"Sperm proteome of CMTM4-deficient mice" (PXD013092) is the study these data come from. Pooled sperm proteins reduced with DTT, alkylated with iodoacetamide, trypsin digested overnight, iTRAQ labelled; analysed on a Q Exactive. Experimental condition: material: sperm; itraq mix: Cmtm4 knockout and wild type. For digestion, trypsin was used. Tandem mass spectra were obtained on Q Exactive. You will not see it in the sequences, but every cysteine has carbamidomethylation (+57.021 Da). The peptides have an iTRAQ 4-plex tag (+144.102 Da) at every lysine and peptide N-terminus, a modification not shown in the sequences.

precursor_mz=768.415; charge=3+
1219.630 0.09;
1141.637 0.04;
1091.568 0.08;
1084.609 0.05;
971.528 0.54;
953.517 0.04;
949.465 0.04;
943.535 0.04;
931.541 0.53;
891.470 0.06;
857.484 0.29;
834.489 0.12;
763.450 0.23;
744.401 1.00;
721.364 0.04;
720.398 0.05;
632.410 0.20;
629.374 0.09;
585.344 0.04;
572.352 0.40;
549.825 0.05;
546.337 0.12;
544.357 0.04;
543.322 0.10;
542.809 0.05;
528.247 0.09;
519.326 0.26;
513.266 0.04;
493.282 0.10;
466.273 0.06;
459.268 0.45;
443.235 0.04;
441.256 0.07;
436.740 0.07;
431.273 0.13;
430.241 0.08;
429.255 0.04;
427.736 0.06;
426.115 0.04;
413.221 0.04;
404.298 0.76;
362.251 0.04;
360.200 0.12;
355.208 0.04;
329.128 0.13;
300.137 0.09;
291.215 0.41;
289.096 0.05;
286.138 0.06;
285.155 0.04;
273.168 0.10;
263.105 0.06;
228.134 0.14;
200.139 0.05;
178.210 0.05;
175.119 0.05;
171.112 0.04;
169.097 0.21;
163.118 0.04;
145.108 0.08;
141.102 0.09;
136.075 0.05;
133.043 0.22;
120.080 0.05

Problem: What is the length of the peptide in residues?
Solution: It contains 19 residues.

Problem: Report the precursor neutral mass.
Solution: 2302.223 Da [(m/z − 1.00728) × 3].

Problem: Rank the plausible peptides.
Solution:
- QSVIGDINIGACPAMLDLK (99%)

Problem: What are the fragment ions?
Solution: imm(C(cam)) 133.043 | internal-PA-CO 141.102 | intact tag 145.108 | internal-PA 169.097 | internal-IG 171.112 | internal-IN-CO 200.139 | internal-IN 228.134 | b1 273.168 | internal-NIG 285.155 | internal-IGD 286.138 | internal-GAC 289.096 | y1 291.215 | internal-PAM 300.137 | internal-ACP 329.128 | b2 360.200 | y2 404.298 | internal-PAML 413.221 | a3 431.273 | b3-H2O 441.256 | b3 459.268 | y7++ 466.273 | y3 519.326 | internal-PAMLD 528.247 | a4 544.357 | b4 572.352 | b5 629.374 | y4 632.410 | b6 744.401 | y5 763.450 | y6 834.489 | b7 857.484 | y7 931.541 | a8 943.535 | b8-H2O 953.517 | b8 971.528 | b9 1084.609 | y8 1091.568 | b10 1141.637 | y10 1219.630

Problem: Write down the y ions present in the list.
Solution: y1, y2, y3, y4, y5, y6, y7, y8 and y10.